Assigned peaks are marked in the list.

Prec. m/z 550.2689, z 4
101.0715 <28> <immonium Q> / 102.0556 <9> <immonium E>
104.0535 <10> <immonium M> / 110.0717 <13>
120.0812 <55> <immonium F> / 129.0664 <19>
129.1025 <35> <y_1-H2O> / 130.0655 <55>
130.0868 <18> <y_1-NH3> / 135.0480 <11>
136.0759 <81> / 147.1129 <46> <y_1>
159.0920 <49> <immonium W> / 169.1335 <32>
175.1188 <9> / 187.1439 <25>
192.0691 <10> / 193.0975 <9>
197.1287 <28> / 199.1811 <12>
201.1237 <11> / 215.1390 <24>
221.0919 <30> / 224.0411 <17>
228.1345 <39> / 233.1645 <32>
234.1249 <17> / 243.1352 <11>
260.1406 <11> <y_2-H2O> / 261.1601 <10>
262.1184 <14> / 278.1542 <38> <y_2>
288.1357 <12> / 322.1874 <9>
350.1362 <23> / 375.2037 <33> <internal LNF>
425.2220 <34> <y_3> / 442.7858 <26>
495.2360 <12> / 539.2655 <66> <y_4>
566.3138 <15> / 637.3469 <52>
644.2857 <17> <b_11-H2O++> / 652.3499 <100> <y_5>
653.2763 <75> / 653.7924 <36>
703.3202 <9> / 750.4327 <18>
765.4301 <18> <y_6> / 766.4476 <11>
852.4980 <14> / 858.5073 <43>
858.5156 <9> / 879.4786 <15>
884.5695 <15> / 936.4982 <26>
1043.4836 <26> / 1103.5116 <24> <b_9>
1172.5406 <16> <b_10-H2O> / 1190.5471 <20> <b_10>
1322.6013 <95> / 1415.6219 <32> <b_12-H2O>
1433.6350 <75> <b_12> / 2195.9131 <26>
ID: TN(+0.98)GKREETWSDQILNFMK (confidence 0.90)
Chemical formula: C95H148N26O32S | Theoretical neutral mass: 2197.0474 Da | Bond coverage: 8 of 17 | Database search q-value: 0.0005 | Protein match: FMN reductase (NADPH) (nfrA1, P39605) | Position in protein: 213-230 | Organism: Bacillus subtilis | Neutral mass: 2197.046 Da | Order taken from the database: T1-W9, D11-Q12

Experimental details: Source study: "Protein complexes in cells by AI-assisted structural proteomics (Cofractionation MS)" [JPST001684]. The sample analysed here came from Bacillus subtilis subsp. subtilis str. 168. Sample conditions: strain: 168. Cleaved with trypsin. Analysis was carried out on Q Exactive.